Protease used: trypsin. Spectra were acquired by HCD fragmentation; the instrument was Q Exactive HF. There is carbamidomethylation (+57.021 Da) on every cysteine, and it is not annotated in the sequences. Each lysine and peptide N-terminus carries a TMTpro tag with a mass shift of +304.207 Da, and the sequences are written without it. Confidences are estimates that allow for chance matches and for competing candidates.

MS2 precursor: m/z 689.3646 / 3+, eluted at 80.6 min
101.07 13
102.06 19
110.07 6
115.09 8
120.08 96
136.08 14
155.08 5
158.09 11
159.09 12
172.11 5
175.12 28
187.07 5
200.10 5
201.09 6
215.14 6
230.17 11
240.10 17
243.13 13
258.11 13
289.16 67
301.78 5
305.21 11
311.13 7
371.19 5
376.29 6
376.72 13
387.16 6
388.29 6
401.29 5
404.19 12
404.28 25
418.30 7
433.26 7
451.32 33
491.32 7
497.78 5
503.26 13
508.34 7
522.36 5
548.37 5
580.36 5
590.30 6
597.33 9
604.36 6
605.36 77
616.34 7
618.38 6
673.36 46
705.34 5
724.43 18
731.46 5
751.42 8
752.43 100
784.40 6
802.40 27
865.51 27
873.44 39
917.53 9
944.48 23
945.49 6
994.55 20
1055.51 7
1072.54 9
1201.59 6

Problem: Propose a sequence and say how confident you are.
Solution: VSNFLEQAAEGLVDGGR (confidence 0.99)

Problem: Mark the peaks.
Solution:
immonium Q 101.07
immonium E 102.06
immonium F 120.08
y1-17 158.09
int. QA-28 172.11
y1 175.12
int. EG 187.07
int. QA 200.10
int. AE 201.09
int. LE-28 215.14
int. EQ-18 240.10
int. LE 243.13
int. EQ 258.11
y3 289.16
intact tag 305.21
int. LEQ 371.19
a1 376.29
y4-17 387.16
y4 404.19
b1 404.28
b2 491.32
y5 503.26
b3 605.36
y6 616.34
y7 673.36
a4 724.43
b4 752.43
y8-18 784.40
y8 802.40
b5 865.51
y9 873.44
y10 944.48
b6 994.55
y11-17 1055.51
y11 1072.54
y12 1201.59

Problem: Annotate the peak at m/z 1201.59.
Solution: The identity of the m/z 1201.59 peak is y12: the last 12 residues (EQAAEGLVDGGR), charge 1+.

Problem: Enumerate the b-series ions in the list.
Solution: b1, b2, b3, b4, b5 and b6.